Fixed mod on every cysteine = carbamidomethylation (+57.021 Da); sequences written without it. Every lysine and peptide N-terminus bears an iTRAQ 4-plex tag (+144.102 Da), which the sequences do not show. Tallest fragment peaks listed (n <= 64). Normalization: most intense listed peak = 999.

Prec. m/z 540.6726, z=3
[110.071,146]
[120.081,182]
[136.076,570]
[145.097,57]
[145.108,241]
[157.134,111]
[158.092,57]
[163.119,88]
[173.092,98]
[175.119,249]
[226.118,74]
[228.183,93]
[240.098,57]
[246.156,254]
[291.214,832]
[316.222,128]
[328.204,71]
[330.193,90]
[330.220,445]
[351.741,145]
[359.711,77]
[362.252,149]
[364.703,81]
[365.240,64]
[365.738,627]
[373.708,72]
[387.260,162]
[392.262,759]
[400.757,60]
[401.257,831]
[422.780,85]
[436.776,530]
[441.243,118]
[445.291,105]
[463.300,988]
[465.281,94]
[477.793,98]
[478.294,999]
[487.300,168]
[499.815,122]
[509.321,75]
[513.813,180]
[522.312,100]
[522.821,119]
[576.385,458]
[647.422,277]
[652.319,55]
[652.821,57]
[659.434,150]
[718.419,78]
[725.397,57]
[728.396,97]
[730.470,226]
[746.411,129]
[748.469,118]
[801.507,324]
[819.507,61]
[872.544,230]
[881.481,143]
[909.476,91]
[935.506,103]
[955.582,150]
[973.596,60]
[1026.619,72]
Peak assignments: int(AT-CO) at 145.097 | intact tag at 145.108 | int(AT) at 173.092 | y1+ at 291.214 | b3++ at 330.220 | b4++ at 365.738 | y2+ at 392.262 | b5++ at 401.257 | b6++ at 436.776 | y3-H2O+ at 445.291 | y3+ at 463.300 | b7-H2O++ at 478.294 | b7++ at 487.300 | b8-H2O++ at 513.813 | b8++ at 522.821 | y4+ at 576.385 | y5+ at 647.422 | b3+ at 659.434 | b4+ at 730.470 | y6+ at 748.469 | b5+ at 801.507 | y7+ at 819.507 | b6+ at 872.544 | b7-H2O+ at 955.582 | b7+ at 973.596 | b8-H2O+ at 1026.619
Interpretation: KLEAAATALATK, 0.99
Modifications: only the fixed ones; Formula: C64[13C]9H130N17[15N]3O20; Backbone bonds with an ion: 9 of 11; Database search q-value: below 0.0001; Observed mass: 1618.996 Da

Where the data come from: Biological source: Mus musculus. Conditions of this sample: material: sperm; itraq mix: Cmtm4 knockout and wild type. The protease used was trypsin. The measurements were made on Q Exactive.